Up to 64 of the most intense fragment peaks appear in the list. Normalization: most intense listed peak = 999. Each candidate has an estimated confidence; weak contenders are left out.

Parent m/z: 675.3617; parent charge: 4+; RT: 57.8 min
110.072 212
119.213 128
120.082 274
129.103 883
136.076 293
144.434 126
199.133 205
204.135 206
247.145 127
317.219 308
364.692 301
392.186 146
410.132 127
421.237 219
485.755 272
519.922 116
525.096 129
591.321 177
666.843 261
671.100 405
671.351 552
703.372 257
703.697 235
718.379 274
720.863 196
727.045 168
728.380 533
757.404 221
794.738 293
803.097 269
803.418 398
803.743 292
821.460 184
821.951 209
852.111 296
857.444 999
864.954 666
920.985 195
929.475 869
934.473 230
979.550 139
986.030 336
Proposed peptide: KYDLAHIESGAIFREHIGGGTELGK
Reliability: almost certain, 99%
Runners-up: none
Modifications: none; Elemental formula: C120H188N34O37; Calculated monoisotopic mass: 2697.3875 Da; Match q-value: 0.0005; Protein match: Adenylate kinase (adk, Q72AR0); Location: 23-47; Taxon: Nitratidesulfovibrio vulgaris; Neutral mass: 2697.418 Da
Matched peaks: 110.072 = imm(H), 120.082 = imm(F), 129.103 = y(1)-H2O+, 136.076 = imm(Y), 204.135 = y(2)+, 317.219 = y(3)+, 364.692 = b(6)++, 392.186 = int YDL, 421.237 = b(7)++, 485.755 = b(8)++, 591.321 = b(5)+, 671.100 = parent-NH3++++, 671.351 = parent-NH3++++ iso1, 703.372 = y(20)+++, 718.379 = y(8)+, 727.045 = y(21)+++, 728.380 = b(6)+, 757.404 = y(14)++, 794.738 = b(22)+++, 803.097 = y(23)+++, 821.460 = y(16)++, 857.444 = y(24)+++, 864.954 = y(17)++, 920.985 = y(18)-NH3++, 929.475 = y(18)++, 934.473 = b(16)++, 986.030 = y(19)++

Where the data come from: Species in the dataset: Nitratidesulfovibrio vulgaris str. Hildenborough and Methanococcus maripaludis S2. Conditions of this sample: material: whole cells; medium: CCMA medium, anaerobic, 37 °C; time: stationary phase. The protease here was trypsin. Acquired on Orbitrap Exploris 480 with HCD.